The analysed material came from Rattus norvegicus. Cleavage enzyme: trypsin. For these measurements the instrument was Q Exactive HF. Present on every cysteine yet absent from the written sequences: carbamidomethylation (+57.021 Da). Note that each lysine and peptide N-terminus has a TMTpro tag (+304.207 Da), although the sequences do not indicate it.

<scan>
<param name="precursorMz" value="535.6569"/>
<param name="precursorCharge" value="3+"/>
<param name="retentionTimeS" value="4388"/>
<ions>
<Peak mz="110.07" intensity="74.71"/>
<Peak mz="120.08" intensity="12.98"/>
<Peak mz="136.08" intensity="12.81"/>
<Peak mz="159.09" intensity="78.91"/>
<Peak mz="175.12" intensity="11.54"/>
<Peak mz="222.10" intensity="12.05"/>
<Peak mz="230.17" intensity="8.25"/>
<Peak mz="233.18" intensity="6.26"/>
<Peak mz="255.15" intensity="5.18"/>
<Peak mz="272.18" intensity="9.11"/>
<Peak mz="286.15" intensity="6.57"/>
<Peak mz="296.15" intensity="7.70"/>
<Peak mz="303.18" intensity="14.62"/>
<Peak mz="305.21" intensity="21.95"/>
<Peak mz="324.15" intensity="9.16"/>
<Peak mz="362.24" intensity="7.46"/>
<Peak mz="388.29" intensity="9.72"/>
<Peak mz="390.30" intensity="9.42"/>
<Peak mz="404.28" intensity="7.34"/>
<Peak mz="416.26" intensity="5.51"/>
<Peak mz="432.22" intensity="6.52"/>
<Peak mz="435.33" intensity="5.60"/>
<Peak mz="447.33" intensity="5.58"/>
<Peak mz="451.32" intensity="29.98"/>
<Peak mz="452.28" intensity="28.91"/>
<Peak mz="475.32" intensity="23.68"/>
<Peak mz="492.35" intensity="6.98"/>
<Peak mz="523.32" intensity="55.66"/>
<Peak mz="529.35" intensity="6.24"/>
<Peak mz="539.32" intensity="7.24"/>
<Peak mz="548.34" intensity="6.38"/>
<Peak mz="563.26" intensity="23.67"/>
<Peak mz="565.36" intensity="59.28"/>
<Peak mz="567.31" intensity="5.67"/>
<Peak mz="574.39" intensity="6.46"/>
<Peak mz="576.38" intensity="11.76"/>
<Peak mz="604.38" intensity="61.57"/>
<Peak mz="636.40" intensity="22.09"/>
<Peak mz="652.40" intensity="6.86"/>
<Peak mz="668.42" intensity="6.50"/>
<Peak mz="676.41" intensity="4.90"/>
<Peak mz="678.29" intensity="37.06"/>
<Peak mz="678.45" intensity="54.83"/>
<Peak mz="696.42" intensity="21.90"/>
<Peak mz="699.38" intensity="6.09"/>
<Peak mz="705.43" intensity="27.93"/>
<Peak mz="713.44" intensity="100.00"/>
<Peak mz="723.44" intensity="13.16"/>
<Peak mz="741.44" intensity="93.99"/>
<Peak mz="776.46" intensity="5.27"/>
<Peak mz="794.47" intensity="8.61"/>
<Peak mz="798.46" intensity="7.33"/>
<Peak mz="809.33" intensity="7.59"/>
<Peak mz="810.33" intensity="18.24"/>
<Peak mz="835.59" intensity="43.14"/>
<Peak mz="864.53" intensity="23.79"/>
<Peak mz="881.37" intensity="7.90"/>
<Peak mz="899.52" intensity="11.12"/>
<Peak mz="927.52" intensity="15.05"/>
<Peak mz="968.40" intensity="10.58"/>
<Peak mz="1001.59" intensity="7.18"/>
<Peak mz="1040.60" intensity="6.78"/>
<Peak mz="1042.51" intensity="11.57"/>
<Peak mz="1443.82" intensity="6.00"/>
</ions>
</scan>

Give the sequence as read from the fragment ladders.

Precursor at m/z 535.6569 and 3+, hence neutral mass 1603.949 Da.

From a start of water plus a proton (19.018), the y ions read from the C-terminal end:
y1 451.32: +432.30 = K(+304.21)
y2 565.36: +114.04 = N
y3 678.45: +113.09 = L/I
y4 864.53: +186.08 = W
y5 1001.59: +137.06 = H
What is left from the last y ion to MH+: 603.37 = perhaps L/I + W, after taking off the terminal +304.21 (order unknown)

We read the b series from the N-terminus, starting from a proton (1.007):
b2 604.38: +603.37 = perhaps L/I + W, after taking off the terminal +304.21 (order unknown)
b3 741.44: +137.06 = H
b4 927.52: +186.08 = W
b5 1040.60: +113.08 = L/I
Step from the last b ion to MH+ less water: 546.35 = perhaps K(+304.21) + N (order unknown)

Combined: [gap 603.37]HWLNK. These steps give only the mass of each gap. L is written for L/I.

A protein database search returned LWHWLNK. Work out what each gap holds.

- (+304.21)-LW: calculated 603.371, observed 603.37
Peptide mass: 1603.948 Da (calculated).

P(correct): 0.99
Assigned peaks: Imm-H = 110.07; Imm-W = 159.09; int WH-CO = 296.15; whole tag = 305.21; int WH = 324.15; a1 = 390.30; y1 = 451.32; y2-NH3 = 548.34; y2 = 565.36; a2 = 576.38; b2 = 604.38; y3 = 678.45; a3 = 713.44; b3 = 741.44; y4 = 864.53; a4 = 899.52; b4 = 927.52; y5 = 1001.59; b5 = 1040.60